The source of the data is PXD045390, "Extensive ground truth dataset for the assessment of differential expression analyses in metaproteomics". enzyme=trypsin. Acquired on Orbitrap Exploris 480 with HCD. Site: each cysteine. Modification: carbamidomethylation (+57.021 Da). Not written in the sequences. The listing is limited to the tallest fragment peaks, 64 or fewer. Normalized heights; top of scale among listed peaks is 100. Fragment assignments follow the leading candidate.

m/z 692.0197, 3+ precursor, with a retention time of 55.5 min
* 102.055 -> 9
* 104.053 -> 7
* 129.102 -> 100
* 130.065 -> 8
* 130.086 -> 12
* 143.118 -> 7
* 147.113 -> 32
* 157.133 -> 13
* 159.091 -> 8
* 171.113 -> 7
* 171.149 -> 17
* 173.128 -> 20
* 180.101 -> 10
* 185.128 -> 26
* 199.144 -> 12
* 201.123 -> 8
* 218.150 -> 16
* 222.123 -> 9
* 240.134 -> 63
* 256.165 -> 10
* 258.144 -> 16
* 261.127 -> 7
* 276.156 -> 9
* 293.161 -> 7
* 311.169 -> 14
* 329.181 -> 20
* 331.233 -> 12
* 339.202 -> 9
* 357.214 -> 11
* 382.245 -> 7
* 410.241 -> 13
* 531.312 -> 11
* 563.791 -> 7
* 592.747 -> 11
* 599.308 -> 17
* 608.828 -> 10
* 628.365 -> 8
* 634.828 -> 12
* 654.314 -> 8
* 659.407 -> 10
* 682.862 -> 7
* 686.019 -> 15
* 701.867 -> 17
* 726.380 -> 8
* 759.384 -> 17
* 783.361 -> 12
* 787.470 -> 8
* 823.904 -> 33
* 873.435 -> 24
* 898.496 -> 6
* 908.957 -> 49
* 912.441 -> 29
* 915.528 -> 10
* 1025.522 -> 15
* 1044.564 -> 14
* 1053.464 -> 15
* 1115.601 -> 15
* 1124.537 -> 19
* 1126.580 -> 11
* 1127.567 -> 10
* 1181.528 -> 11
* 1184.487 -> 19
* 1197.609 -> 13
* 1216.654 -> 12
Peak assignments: y1+ +K at 147.113 | y2+ +A at 218.150 | y3+ +L at 331.233 | y5+ +AE at 531.312 | y6+ +K at 659.407 | y7+ +Q at 787.470 | y8+ +Q at 915.528 | y9+ +E at 1044.564 | y10+ +A at 1115.601 | y11+ +T at 1216.654 | y11++ at 608.828 | y12++ +W at 701.867 | y13++ +D at 759.384 | y14++ +E at 823.904 | y15++ +V at 873.435 | y16++ +A at 908.957 | b2+ +EK at 258.144 | b3+ +A at 329.181 | y1-H2O+ at 129.102 | y1-NH3+ at 130.086 | y2-NH3+ at 201.123 | y8-NH3+ at 898.496 | b2-H2O+ at 240.134 | b3-H2O+ at 311.169 | b4-H2O+ at 410.241 | b6-H2O+ at 654.314 | a1+ at 102.055 | precursor-H2O+++ at 686.019 | int AV-CO at 143.118 | int AV at 171.113 | imm W at 159.091
Candidates, best first:
  EKAVEDWTAEQQKAELAK [very strong, 99%]
Formula: C90H144N24O32
Calculated mass: 2073.0378 Da
Explained intensity: 60%
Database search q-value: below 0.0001
Precursor neutral mass: 2073.037 Da
Residues the ladder does not order: E1-K2, A14-E15
Further peaks fit a co-eluting peptide: IAATLGEHALEEK/2 at m/z 691.37, with b2+ at 185.128 | b3+ at 256.165 | y2+ at 276.156 | b4+ at 357.214 | y6+ at 726.380 | y8+ at 912.441 | y9+ at 1025.522 | y11+ at 1197.609